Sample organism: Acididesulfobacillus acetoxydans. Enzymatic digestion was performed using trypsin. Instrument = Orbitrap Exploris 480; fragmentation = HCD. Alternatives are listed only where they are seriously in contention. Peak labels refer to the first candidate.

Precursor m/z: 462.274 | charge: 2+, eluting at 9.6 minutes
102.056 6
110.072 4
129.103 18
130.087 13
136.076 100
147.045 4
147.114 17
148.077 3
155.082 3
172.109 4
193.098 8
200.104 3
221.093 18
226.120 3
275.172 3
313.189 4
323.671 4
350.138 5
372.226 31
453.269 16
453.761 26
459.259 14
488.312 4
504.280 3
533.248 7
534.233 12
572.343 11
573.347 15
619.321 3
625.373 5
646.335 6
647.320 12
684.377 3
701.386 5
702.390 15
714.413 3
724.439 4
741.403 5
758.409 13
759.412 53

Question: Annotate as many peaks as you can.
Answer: {"imm(H)": 110.072, "y(1)-H2O": 129.103, "y(1)-NH3": 130.087, "y(1)": 147.114, "a(2)": 172.109, "b(2)": 200.104, "y(5)^2": 313.189, "b(6)-H2O^2": 323.671, "p-H2O^2": 453.269, "p-NH3^2": 453.761, "y(4)": 488.312, "b(5)-H2O": 533.248, "b(5)-NH3": 534.233, "y(5)": 625.373, "b(6)-H2O": 646.335, "b(6)-NH3": 647.320, "y(6)": 724.439}

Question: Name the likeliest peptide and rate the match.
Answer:
- QAVHDLIK (firm)
Probably mixed in: YGELSPGAK (2+, m/z 461.24): b(2) 221.093, y(3) 275.172, b(3) 350.138, y(4) 372.226, y(5) 459.259, y(6) 572.343, y(7) 701.386, y(8) 758.409